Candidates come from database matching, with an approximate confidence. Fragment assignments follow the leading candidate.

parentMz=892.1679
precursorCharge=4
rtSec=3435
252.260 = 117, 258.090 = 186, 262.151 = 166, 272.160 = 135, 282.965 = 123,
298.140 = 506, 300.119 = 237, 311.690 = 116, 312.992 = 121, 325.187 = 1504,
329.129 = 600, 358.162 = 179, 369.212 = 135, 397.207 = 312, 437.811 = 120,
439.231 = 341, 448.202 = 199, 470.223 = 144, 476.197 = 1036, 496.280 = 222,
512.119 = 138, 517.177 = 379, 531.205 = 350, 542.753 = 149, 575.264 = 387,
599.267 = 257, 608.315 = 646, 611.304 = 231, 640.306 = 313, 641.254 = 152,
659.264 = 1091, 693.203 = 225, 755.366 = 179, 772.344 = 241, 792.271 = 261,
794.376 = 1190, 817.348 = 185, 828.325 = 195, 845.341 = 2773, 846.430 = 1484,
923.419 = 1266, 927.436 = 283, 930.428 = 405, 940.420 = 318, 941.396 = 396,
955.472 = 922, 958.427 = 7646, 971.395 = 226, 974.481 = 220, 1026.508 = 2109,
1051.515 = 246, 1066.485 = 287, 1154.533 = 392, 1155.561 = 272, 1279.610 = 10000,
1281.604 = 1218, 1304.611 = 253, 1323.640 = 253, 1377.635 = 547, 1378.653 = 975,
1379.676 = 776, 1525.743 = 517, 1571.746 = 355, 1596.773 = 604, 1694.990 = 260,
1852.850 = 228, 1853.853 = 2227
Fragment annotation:
608.32 → y5
794.38 → y7
923.42 → y8
1051.52 → y9
1279.61 → y11
640.31 → y11 2+
1525.74 → y13
1596.77 → y14
1853.85 → y16
927.44 → y16 2+
1304.61 → y23 2+
531.21 → b5
659.26 → b6
845.34 → b7
958.43 → b8
1154.53 → b10
641.25 → b6-H2O
828.33 → b7-NH3
940.42 → b8-H2O
941.40 → b8-NH3
1377.64 → b24-H2O 2+
817.35 → a7
930.43 → a8
258.09 → int(PC(+57.02))
325.19 → int(PVQ)
329.13 → int(PC(+57.02)A)
439.23 → int(PVQN)
476.20 → int(PC(+57.02)AF)
575.26 → int(PC(+57.02)AFV)
Call: KGDDDQWIPVQNTTNPC(+57.02)AFVPMKEGETGQFR, 90%
Precursor mass error: +0.6 ppm | Intensity explained: 71% | Bond coverage: 13 of 30 | Measured neutral mass: 3564.642 Da

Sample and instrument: Biological source: Schistosoma mansoni. The sample: material: esophageal fragment; time: adult, 45 days after mouse infection. The proteins had been digested by trypsin.